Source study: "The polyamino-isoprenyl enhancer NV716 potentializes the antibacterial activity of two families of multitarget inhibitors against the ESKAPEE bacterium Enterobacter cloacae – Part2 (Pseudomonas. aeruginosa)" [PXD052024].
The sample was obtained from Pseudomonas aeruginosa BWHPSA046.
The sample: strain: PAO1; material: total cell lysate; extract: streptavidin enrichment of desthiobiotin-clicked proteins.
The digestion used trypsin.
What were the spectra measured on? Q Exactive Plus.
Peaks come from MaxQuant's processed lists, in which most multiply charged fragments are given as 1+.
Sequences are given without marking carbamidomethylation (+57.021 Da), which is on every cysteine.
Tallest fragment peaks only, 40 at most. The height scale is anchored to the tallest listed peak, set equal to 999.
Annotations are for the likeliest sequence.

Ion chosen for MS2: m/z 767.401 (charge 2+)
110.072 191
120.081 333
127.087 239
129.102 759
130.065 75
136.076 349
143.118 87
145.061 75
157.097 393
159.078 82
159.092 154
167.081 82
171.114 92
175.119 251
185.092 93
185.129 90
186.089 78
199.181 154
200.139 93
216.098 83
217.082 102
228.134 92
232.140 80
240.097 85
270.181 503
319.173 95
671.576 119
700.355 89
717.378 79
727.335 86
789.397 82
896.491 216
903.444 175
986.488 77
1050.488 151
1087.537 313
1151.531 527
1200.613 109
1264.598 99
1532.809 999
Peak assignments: y1 = 175.12, y2 = 232.14, y3 = 319.17, y7 = 789.40, y8 = 903.44, y9 = 1050.49, y10 = 1151.53, y11 = 1264.60, b2 = 157.10, b3 = 270.18, y9-CH4SO = 986.49, y10-CH4SO = 1087.54, y11-CH4SO = 1200.61, a2 = 129.10
Peptide: GVLITM(ox)NDEILSGR
Match confidence: 99%
Formula: C64H112N18O23S
Calculated monoisotopic mass: 1532.7868 Da
Share of listed intensity explained: 46%
Backbone bonds with an ion: 9 of 13
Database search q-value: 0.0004
Protein match: Glutaminase-asparaginase (ansB, Q9I407)
Location: 181-194
Measured neutral mass: 1532.787 Da
Residues whose order the peaks leave open: G1-V2, D8-L11